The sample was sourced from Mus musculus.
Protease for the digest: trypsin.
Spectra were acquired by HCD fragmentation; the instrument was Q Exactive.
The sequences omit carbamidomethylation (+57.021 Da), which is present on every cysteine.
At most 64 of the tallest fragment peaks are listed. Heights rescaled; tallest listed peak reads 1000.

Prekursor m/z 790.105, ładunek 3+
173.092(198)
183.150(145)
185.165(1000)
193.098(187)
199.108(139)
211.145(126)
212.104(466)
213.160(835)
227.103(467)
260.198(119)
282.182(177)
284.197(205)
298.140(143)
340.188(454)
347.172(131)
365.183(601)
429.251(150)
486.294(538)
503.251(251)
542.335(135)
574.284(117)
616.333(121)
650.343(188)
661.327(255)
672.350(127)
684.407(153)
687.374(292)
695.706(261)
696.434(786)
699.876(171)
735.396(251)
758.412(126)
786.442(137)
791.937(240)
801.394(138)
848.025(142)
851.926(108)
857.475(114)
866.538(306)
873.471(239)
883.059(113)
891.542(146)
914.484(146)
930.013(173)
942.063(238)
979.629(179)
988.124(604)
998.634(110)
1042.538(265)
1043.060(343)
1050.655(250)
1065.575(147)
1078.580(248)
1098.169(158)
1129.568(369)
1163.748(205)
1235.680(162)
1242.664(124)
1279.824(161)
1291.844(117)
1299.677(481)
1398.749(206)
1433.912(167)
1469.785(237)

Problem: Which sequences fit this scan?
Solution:
1) IVAPELYIAVGISGAIQ[Deamidated]HLAGM[Oxidation]K	probable
2) IVAPELYIAVGISGAIQ[Deamidated]H[Oxidation]LAGMK	outside chance
Positional isomers that this scan does not fully resolve.

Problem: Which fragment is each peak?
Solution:
185.165  a(2)
213.160  b(2)
284.197  b(3)
298.140  internal-APE
340.188  internal-PEL
503.251  internal-PELY
616.333  internal-PELYI
650.343  y(13)++
672.350  y(6)
687.374  internal-PELYIA
695.706  y(20)+++
699.876  y(14)++
735.396  y(15)++
786.442  b(7)
791.937  y(16)++
801.394  y(7)
873.471  y(17)++
914.484  y(8)
930.013  y(18)++
1042.538  y(10)
1043.060  y(20)++
1065.575  y(11)-CH4SO
1078.580  y(21)++
1129.568  y(11)
1235.680  y(13)-CH4SO
1242.664  y(12)
1299.677  y(13)
1398.749  y(14)
1469.785  y(15)